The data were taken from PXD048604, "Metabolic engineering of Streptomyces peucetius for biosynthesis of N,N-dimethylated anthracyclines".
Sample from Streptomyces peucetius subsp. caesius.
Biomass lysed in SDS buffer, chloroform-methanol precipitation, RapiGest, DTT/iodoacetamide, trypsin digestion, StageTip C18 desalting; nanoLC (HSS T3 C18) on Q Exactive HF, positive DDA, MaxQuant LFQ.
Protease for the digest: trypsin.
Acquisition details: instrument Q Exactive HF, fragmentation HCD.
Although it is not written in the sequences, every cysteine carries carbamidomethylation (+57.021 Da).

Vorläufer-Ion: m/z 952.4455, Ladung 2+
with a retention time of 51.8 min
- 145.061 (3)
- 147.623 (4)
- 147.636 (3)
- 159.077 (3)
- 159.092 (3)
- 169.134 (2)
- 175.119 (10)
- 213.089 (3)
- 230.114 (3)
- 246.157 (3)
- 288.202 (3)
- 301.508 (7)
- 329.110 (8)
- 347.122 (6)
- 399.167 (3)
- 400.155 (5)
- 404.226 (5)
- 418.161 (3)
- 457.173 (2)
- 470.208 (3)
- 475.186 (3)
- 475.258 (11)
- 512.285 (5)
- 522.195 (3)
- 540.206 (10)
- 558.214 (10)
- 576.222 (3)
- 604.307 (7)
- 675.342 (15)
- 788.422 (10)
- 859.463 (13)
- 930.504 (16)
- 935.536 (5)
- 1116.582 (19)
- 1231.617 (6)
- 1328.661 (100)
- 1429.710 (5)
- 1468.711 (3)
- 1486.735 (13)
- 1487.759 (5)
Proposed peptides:
  SGSDAGTPDWAALAEASAAR [0.99]
Calculated monoisotopic mass: 1902.8708 Da; Error: +3.0 ppm; Share of listed intensity explained: 85%; Bonds covered: 16 of 19; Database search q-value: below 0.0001; Order not shown by the fragments: S1-G2, S3-D4, S17-A18
Labelled peaks: 145.061 = b2 | 159.077 = internal-GT | 159.092 = W immonium | 175.119 = y1 | 213.089 = internal-PD | 230.114 = internal-AGT | 246.157 = y2 | 329.110 = b4-H2O | 347.122 = b4 | 399.167 = internal-PDW | 404.226 = y4 | 418.161 = b5 | 457.173 = b6-H2O | 470.208 = internal-PDWA | 475.186 = b6 | 475.258 = y5 | 558.214 = b7-H2O | 576.222 = b7 | 604.307 = y6 | 675.342 = y7 | 788.422 = y8 | 859.463 = y9 | 930.504 = y10 | 1116.582 = y11 | 1231.617 = y12 | 1328.661 = y13 | 1429.710 = y14 | 1468.711 = y15-H2O | 1486.735 = y15